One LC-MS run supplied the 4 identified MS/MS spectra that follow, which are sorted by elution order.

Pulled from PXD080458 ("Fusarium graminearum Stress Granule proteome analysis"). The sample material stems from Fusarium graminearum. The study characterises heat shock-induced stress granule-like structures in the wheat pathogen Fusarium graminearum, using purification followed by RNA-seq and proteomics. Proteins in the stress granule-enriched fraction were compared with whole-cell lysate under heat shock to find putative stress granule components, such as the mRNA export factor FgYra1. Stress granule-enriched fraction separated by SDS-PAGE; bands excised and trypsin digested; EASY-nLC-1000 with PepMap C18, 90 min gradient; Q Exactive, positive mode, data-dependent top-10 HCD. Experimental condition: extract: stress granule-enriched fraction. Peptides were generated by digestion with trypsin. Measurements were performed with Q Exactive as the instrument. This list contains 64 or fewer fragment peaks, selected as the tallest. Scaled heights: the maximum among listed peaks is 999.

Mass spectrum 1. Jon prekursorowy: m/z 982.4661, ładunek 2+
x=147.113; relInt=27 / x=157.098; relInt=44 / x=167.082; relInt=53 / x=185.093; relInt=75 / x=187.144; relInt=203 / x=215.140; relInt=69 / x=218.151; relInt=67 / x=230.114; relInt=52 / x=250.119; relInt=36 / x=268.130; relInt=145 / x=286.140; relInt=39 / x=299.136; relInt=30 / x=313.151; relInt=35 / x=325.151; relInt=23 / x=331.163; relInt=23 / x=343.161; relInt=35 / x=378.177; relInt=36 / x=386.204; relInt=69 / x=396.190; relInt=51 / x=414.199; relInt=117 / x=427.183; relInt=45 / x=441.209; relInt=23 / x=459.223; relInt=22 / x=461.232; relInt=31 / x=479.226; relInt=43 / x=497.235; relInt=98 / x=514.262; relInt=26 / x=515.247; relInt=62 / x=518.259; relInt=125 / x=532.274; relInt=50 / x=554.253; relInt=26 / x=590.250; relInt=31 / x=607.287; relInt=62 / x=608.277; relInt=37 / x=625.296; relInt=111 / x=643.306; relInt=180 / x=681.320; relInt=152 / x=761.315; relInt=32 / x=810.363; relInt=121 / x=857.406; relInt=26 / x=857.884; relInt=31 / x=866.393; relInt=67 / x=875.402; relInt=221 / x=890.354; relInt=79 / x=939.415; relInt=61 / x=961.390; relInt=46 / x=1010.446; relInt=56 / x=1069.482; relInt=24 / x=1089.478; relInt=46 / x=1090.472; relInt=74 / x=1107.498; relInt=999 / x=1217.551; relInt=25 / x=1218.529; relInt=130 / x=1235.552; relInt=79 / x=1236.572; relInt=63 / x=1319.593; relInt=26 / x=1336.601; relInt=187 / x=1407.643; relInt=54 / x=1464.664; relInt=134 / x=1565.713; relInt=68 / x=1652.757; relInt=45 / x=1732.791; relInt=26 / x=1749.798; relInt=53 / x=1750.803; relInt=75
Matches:
#1 TLPSTGATQPAEEYGNEAK: very strong, 99%
Bond coverage: 16 of 18
Neutral mass: 1962.918 Da
Matched peaks:
x=147.113; relInt=27; label=y1 / x=157.098; relInt=44; label=internal-PS-CO / x=167.082; relInt=53; label=internal-PS-H2O / x=185.093; relInt=75; label=internal-PS / x=187.144; relInt=203; label=a2 / x=215.140; relInt=69; label=b2 / x=218.151; relInt=67; label=y2 / x=230.114; relInt=52; label=internal-TQ / x=250.119; relInt=36; label=? / x=268.130; relInt=145; label=internal-PST-H2O / x=286.140; relInt=39; label=internal-PST / x=299.136; relInt=30; label=? / x=313.151; relInt=35; label=? / x=325.151; relInt=23; label=? / x=331.163; relInt=23; label=internal-TGAT / x=343.161; relInt=35; label=internal-PSTG / x=378.177; relInt=36; label=? / x=386.204; relInt=69; label=? / x=396.190; relInt=51; label=? / x=414.199; relInt=117; label=internal-PSTGA / x=427.183; relInt=45; label=internal-PAEE / x=441.209; relInt=23; label=? / x=459.223; relInt=22; label=? / x=461.232; relInt=31; label=y4 / x=479.226; relInt=43; label=? / x=497.235; relInt=98; label=? / x=514.262; relInt=26; label=? / x=515.247; relInt=62; label=internal-PSTGAT / x=518.259; relInt=125; label=y5 / x=532.274; relInt=50; label=? / x=554.253; relInt=26; label=y10²⁺ / x=590.250; relInt=31; label=internal-PAEEY / x=607.287; relInt=62; label=? / x=608.277; relInt=37; label=? / x=625.296; relInt=111; label=? / x=643.306; relInt=180; label=? / x=681.320; relInt=152; label=y6 / x=761.315; relInt=32; label=? / x=810.363; relInt=121; label=y7 / x=857.406; relInt=26; label=? / x=857.884; relInt=31; label=? / x=866.393; relInt=67; label=y17-H2O²⁺ / x=875.402; relInt=221; label=y17²⁺ / x=890.354; relInt=79; label=? / x=939.415; relInt=61; label=y8 / x=961.390; relInt=46; label=? / x=1010.446; relInt=56; label=y9 / x=1069.482; relInt=24; label=? / x=1089.478; relInt=46; label=? / x=1090.472; relInt=74; label=y10-NH3 / x=1107.498; relInt=999; label=y10 / x=1217.551; relInt=25; label=y11-H2O / x=1218.529; relInt=130; label=y11-NH3 / x=1235.552; relInt=79; label=y11 / x=1236.572; relInt=63; label=? / x=1319.593; relInt=26; label=? / x=1336.601; relInt=187; label=y12 / x=1407.643; relInt=54; label=y13 / x=1464.664; relInt=134; label=y14 / x=1565.713; relInt=68; label=y15 / x=1652.757; relInt=45; label=y16 / x=1732.791; relInt=26; label=? / x=1749.798; relInt=53; label=y17 / x=1750.803; relInt=75; label=y17 13C

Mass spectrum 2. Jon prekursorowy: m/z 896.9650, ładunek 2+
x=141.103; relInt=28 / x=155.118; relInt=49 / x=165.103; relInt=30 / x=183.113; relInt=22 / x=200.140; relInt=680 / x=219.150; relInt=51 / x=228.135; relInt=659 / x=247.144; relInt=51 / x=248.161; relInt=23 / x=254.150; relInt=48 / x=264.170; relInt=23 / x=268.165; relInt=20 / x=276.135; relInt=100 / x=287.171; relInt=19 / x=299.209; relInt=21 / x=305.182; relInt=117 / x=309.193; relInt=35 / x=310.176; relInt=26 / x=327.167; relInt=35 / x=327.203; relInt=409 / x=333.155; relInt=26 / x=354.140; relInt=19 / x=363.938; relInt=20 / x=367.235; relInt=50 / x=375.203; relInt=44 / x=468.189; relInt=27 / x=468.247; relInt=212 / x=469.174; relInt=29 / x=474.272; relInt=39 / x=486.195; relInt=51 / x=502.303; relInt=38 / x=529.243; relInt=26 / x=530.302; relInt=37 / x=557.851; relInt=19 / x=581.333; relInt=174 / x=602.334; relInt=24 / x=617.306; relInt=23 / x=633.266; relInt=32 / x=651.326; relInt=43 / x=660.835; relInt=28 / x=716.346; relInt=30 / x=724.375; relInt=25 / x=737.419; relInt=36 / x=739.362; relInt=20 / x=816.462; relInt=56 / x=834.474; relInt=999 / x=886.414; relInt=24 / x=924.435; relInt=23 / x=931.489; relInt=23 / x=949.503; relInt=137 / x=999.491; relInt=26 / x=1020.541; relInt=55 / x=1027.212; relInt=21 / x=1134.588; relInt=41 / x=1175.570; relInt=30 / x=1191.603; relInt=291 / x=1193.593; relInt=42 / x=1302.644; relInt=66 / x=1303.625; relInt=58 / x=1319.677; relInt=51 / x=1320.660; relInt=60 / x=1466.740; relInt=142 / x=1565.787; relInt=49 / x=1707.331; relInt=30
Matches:
#1 NIVFQGNADPGVLYGTK: very strong, 99%
Bond coverage: 13 of 16
Neutral mass: 1791.915 Da
Matched peaks:
x=141.103; relInt=28; label=? / x=155.118; relInt=49; label=? / x=165.103; relInt=30; label=? / x=183.113; relInt=22; label=? / x=200.140; relInt=680; label=a2 / x=219.150; relInt=51; label=internal-VF-CO / x=228.135; relInt=659; label=b2 / x=247.144; relInt=51; label=internal-VF / x=248.161; relInt=23; label=y2 / x=254.150; relInt=48; label=internal-PGV / x=264.170; relInt=23; label=? / x=268.165; relInt=20; label=? / x=276.135; relInt=100; label=internal-FQ / x=287.171; relInt=19; label=y3-H2O / x=299.209; relInt=21; label=a3 / x=305.182; relInt=117; label=y3 / x=309.193; relInt=35; label=b3-H2O / x=310.176; relInt=26; label=b3-NH3 / x=327.167; relInt=35; label=? / x=327.203; relInt=409; label=b3 / x=333.155; relInt=26; label=internal-FQG / x=354.140; relInt=19; label=? / x=363.938; relInt=20; label=? / x=367.235; relInt=50; label=internal-PGVL / x=375.203; relInt=44; label=internal-VFQ / x=468.189; relInt=27; label=? / x=468.247; relInt=212; label=y4 / x=469.174; relInt=29; label=? / x=474.272; relInt=39; label=b4 / x=486.195; relInt=51; label=? / x=502.303; relInt=38; label=? / x=529.243; relInt=26; label=? / x=530.302; relInt=37; label=internal-PGVLY / x=557.851; relInt=19; label=? / x=581.333; relInt=174; label=y5 / x=602.334; relInt=24; label=b5 / x=617.306; relInt=23; label=? / x=633.266; relInt=32; label=? / x=651.326; relInt=43; label=y13-H2O²⁺ / x=660.835; relInt=28; label=? / x=716.346; relInt=30; label=? / x=724.375; relInt=25; label=? / x=737.419; relInt=36; label=y7 / x=739.362; relInt=20; label=? / x=816.462; relInt=56; label=y8-H2O / x=834.474; relInt=999; label=y8 / x=886.414; relInt=24; label=? / x=924.435; relInt=23; label=? / x=931.489; relInt=23; label=y9-H2O / x=949.503; relInt=137; label=y9 / x=999.491; relInt=26; label=? / x=1020.541; relInt=55; label=y10 / x=1027.212; relInt=21; label=? / x=1134.588; relInt=41; label=y11 / x=1175.570; relInt=30; label=? / x=1191.603; relInt=291; label=y12 / x=1193.593; relInt=42; label=? / x=1302.644; relInt=66; label=y13-NH3 / x=1303.625; relInt=58; label=? / x=1319.677; relInt=51; label=y13 / x=1320.660; relInt=60; label=? / x=1466.740; relInt=142; label=y14 / x=1565.787; relInt=49; label=y15 / x=1707.331; relInt=30; label=?

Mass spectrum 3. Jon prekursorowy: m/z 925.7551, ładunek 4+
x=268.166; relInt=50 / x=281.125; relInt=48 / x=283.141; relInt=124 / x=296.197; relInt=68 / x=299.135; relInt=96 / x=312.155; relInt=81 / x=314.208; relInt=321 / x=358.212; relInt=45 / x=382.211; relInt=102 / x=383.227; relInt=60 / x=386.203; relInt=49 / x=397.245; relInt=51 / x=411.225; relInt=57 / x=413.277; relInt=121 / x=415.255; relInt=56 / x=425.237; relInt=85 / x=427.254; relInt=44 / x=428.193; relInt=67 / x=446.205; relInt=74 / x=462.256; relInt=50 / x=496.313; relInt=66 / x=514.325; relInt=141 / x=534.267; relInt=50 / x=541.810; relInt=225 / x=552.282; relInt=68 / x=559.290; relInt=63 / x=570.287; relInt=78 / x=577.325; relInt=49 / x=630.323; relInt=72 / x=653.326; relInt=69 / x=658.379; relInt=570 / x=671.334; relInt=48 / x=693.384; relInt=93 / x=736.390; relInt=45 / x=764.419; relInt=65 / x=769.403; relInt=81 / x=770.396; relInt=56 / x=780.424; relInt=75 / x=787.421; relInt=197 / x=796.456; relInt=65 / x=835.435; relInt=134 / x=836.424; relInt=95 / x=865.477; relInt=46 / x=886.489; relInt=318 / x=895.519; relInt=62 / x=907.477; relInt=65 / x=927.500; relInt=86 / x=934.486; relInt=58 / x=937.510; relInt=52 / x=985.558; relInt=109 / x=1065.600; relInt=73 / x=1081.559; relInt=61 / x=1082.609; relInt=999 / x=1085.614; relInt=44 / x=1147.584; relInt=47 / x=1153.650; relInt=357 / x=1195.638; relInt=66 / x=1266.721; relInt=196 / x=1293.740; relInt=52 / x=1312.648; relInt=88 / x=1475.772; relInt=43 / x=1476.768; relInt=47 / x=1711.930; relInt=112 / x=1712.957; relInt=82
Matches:
#1 TVLVTPGQVSTPLFYGVQTPNSFIAPVVEPVDVTK: strong, 90%
Bond coverage: 15 of 34
Neutral mass: 3698.991 Da
Matched peaks:
x=268.166; relInt=50; label=internal-APV / x=281.125; relInt=48; label=internal-PNS-H2O / x=283.141; relInt=124; label=internal-PGQ / x=296.197; relInt=68; label=b3-H2O / x=299.135; relInt=96; label=internal-PNS / x=312.155; relInt=81; label=internal-PVD / x=314.208; relInt=321; label=b3 / x=358.212; relInt=45; label=internal-PLF / x=382.211; relInt=102; label=internal-PGQV / x=383.227; relInt=60; label=? / x=386.203; relInt=49; label=internal-GVQT / x=397.245; relInt=51; label=? / x=411.225; relInt=57; label=internal-PVDV / x=413.277; relInt=121; label=b4 / x=415.255; relInt=56; label=? / x=425.237; relInt=85; label=internal-PVVE / x=427.254; relInt=44; label=? / x=428.193; relInt=67; label=? / x=446.205; relInt=74; label=internal-PNSF / x=462.256; relInt=50; label=y4 / x=496.313; relInt=66; label=b5-H2O / x=514.325; relInt=141; label=b5 / x=534.267; relInt=50; label=? / x=541.810; relInt=225; label=y10²⁺ / x=552.282; relInt=68; label=? / x=559.290; relInt=63; label=internal-PNSFI / x=570.287; relInt=78; label=internal-PGQVST / x=577.325; relInt=49; label=y11²⁺ / x=630.323; relInt=72; label=internal-PNSFIA / x=653.326; relInt=69; label=? / x=658.379; relInt=570; label=y6 / x=671.334; relInt=48; label=? / x=693.384; relInt=93; label=? / x=736.390; relInt=45; label=? / x=764.419; relInt=65; label=? / x=769.403; relInt=81; label=y7-H2O / x=770.396; relInt=56; label=y7-NH3 / x=780.424; relInt=75; label=? / x=787.421; relInt=197; label=y7 / x=796.456; relInt=65; label=b8 / x=835.435; relInt=134; label=? / x=836.424; relInt=95; label=? / x=865.477; relInt=46; label=? / x=886.489; relInt=318; label=y8 / x=895.519; relInt=62; label=b9 / x=907.477; relInt=65; label=? / x=927.500; relInt=86; label=? / x=934.486; relInt=58; label=? / x=937.510; relInt=52; label=? / x=985.558; relInt=109; label=y9 / x=1065.600; relInt=73; label=b11-H2O / x=1081.559; relInt=61; label=? / x=1082.609; relInt=999; label=y10 / x=1085.614; relInt=44; label=? / x=1147.584; relInt=47; label=? / x=1153.650; relInt=357; label=y11 / x=1195.638; relInt=66; label=? / x=1266.721; relInt=196; label=y12 / x=1293.740; relInt=52; label=b13 / x=1312.648; relInt=88; label=? / x=1475.772; relInt=43; label=? / x=1476.768; relInt=47; label=? / x=1711.930; relInt=112; label=y16 / x=1712.957; relInt=82; label=?

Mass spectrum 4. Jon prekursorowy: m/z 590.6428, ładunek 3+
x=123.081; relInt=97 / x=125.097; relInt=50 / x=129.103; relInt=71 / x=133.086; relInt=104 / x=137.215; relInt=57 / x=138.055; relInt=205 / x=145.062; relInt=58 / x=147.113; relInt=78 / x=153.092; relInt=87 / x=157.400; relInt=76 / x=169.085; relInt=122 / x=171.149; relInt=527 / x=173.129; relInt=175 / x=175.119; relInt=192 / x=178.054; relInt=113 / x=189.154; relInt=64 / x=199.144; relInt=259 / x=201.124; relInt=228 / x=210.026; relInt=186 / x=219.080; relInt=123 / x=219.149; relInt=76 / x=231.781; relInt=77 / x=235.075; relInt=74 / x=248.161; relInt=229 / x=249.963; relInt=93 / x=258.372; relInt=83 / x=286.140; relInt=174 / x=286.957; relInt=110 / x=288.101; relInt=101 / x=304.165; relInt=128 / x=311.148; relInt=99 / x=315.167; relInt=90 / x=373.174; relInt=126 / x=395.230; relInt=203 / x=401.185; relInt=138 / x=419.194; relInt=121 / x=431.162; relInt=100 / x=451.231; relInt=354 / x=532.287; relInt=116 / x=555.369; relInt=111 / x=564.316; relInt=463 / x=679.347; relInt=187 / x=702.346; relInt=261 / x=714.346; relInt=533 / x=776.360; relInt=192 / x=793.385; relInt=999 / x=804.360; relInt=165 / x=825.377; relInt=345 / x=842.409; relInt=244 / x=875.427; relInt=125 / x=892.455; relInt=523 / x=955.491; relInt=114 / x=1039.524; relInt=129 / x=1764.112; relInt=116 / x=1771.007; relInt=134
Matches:
#1 VVMSLGDILQGDFFTK: very strong, 99%
Bond coverage: 8 of 15
Neutral mass: 1768.907 Da
Matched peaks:
x=123.081; relInt=97; label=? / x=125.097; relInt=50; label=? / x=129.103; relInt=71; label=y1-H2O / x=133.086; relInt=104; label=? / x=137.215; relInt=57; label=? / x=138.055; relInt=205; label=? / x=145.062; relInt=58; label=? / x=147.113; relInt=78; label=y1 / x=153.092; relInt=87; label=? / x=157.400; relInt=76; label=? / x=169.085; relInt=122; label=? / x=171.149; relInt=527; label=a2 / x=173.129; relInt=175; label=? / x=175.119; relInt=192; label=? / x=178.054; relInt=113; label=? / x=189.154; relInt=64; label=? / x=199.144; relInt=259; label=b2 / x=201.124; relInt=228; label=? / x=210.026; relInt=186; label=? / x=219.080; relInt=123; label=? / x=219.149; relInt=76; label=? / x=231.781; relInt=77; label=? / x=235.075; relInt=74; label=? / x=248.161; relInt=229; label=y2 / x=249.963; relInt=93; label=? / x=258.372; relInt=83; label=? / x=286.140; relInt=174; label=internal-LGD / x=286.957; relInt=110; label=? / x=288.101; relInt=101; label=? / x=304.165; relInt=128; label=? / x=311.148; relInt=99; label=? / x=315.167; relInt=90; label=? / x=373.174; relInt=126; label=internal-SLGD / x=395.230; relInt=203; label=y3 / x=401.185; relInt=138; label=? / x=419.194; relInt=121; label=? / x=431.162; relInt=100; label=? / x=451.231; relInt=354; label=? / x=532.287; relInt=116; label=? / x=555.369; relInt=111; label=? / x=564.316; relInt=463; label=? / x=679.347; relInt=187; label=? / x=702.346; relInt=261; label=b7 / x=714.346; relInt=533; label=y6 / x=776.360; relInt=192; label=? / x=793.385; relInt=999; label=? / x=804.360; relInt=165; label=? / x=825.377; relInt=345; label=y7-NH3 / x=842.409; relInt=244; label=y7 / x=875.427; relInt=125; label=? / x=892.455; relInt=523; label=? / x=955.491; relInt=114; label=y8 / x=1039.524; relInt=129; label=? / x=1764.112; relInt=116; label=? / x=1771.007; relInt=134; label=?
Probably co-isolated: AM(+15.99)SILNSFVNDIFER (3+, m/z 591.29): y1 175.119, b2 219.080, y2 304.165, b4 419.194, y3 451.231, y4 564.316, y5 679.347, y6 793.385, y7 892.455, y8 1039.524